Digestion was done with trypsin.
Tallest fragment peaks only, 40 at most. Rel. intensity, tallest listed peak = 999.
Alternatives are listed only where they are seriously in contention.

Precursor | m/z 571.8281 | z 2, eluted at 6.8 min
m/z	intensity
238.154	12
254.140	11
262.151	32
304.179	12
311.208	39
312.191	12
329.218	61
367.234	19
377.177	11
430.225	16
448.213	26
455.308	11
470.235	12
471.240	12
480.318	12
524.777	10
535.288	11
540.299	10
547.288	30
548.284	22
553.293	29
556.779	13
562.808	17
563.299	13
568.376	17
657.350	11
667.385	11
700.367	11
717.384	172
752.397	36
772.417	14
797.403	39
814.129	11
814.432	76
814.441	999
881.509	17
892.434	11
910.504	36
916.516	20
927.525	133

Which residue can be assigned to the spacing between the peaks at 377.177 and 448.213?
A gap of 71.036 fits alanine (A), residue mass 71.037.

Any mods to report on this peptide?
Modifications to report: none.

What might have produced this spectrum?
#1 SKLPGIVADSR (99%)

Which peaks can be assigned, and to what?
| m/z | ion |
|---|---|
| 262.151 | y2 |
| 311.208 | b3-H2O |
| 312.191 | b3-NH3 |
| 329.218 | b3 |
| 367.234 | int. PGIV |
| 377.177 | y3 |
| 448.213 | y4 |
| 547.288 | y5 |
| 553.293 | int. PGIVAD |
| 700.367 | y7-NH3 |
| 717.384 | y7 |
| 814.441 | y8 |
| 881.509 | b9 |
| 910.504 | y9-NH3 |
| 927.525 | y9 |

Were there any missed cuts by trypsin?
Uncut after K2; total 1.